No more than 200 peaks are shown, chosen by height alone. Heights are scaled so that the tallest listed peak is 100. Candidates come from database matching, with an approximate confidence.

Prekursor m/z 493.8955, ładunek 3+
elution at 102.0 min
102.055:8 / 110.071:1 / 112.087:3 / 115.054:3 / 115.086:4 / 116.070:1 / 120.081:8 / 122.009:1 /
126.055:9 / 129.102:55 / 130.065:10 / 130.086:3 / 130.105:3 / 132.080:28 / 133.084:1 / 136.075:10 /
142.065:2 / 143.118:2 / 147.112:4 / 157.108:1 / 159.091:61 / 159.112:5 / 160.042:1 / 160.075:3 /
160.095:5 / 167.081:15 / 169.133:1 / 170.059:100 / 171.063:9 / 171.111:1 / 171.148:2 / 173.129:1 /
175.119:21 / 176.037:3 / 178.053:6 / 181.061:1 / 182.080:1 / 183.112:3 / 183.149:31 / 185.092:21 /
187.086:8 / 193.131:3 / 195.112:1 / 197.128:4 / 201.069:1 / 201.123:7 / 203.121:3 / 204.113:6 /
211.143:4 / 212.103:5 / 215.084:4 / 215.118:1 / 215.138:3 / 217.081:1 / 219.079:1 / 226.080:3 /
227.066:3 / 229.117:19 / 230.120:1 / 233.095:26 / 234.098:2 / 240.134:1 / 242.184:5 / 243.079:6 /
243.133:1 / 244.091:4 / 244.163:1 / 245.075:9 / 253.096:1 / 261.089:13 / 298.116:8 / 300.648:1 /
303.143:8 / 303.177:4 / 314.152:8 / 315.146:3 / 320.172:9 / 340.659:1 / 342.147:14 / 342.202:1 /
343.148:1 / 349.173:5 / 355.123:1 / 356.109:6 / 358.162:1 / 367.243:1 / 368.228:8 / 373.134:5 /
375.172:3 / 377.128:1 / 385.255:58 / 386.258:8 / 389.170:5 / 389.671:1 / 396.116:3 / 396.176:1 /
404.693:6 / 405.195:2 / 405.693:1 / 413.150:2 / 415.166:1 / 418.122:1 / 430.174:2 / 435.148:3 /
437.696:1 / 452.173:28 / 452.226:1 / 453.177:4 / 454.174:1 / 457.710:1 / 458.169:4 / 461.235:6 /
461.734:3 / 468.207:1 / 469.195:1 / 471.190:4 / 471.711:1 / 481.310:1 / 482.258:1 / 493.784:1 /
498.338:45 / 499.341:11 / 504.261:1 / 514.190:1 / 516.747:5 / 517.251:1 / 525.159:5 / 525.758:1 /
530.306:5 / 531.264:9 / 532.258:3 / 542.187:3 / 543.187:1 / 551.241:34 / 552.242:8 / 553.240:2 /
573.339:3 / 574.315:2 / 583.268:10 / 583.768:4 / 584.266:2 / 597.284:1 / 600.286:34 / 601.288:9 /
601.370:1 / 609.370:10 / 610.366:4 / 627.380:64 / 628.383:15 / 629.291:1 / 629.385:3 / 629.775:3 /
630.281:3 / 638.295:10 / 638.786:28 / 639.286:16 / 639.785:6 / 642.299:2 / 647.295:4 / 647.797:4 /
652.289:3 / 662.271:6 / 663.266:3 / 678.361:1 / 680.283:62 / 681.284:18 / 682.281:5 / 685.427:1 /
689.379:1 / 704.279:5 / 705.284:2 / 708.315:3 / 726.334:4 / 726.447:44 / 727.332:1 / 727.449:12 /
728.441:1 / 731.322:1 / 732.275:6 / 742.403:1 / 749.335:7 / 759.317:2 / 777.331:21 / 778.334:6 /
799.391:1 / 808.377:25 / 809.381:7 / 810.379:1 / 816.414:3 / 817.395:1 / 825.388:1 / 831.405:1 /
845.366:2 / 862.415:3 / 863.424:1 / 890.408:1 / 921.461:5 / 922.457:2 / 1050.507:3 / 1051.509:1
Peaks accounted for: 102.055 [imm. E], 112.087 [imm. R-17], 157.108 [y1-18], 159.091 [imm. W], 175.119 [y1], 298.116 [b2-17], 303.177 [y2], 315.146 [b2], 355.123 [internal QDE-18], 358.162 [internal DEL], 373.134 [internal QDE], 377.128 [internal VC(+45.99)Q], 396.176 [y6-17^2+], 404.693 [y6^2+], 405.195 [y6^2+ isotope], 405.693 [y6^2+ 2nd isotope], 430.174 [b3], 435.148 [y3-17], 452.173 [y3], 452.226 [y7-18^2+], 453.177 [y3 isotope], 461.235 [y7^2+], 461.734 [y7^2+ isotope], 516.747 [y8-18^2+], 517.251 [y8-18^2+ isotope], 525.758 [y8^2+], 542.187 [b4-17], 543.187 [b4-17 isotope], 551.241 [y4], 552.242 [y4 isotope], 583.268 [y9^2+], 583.768 [y9^2+ isotope], 584.266 [y9^2+ 2nd isotope], 638.295 [y10-18^2+], 638.786 [y10-17^2+], 639.286 [y10-17^2+ isotope], 639.785 [y10-17^2+ 2nd isotope], 647.295 [y10^2+], 647.797 [y10^2+ isotope], 662.271 [y5-18], 680.283 [y5], 681.284 [y5 isotope], 808.377 [y6], 809.381 [y6 isotope], 810.379 [y6 2nd isotope], 921.461 [y7], 922.457 [y7 isotope], 1050.507 [y8], 1051.509 [y8 isotope]
Rank 1: WQDELKEVC(+45.99)QR
Confidence: very strong
Chemical formula: C62H98N18O20S2
Calculated mass: 1478.6646 Da
Precursor mass error: +0.0 ppm
Share of listed intensity explained: 30%
Cleavages seen: 10 of 10
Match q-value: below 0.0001
Source protein: ATP-dependent 6-phosphofructokinase subunit alpha (PFK1, P16861)
Species: Saccharomyces cerevisiae
Order taken from the database: none

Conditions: The biological source of the sample is Saccharomyces cerevisiae. Sample details: material: whole cell lysate, affinity pulldown eluate; medium: YPD; time: mid-exponential phase. The peptides result from digestion with trypsin. Instrument used: Q Exactive.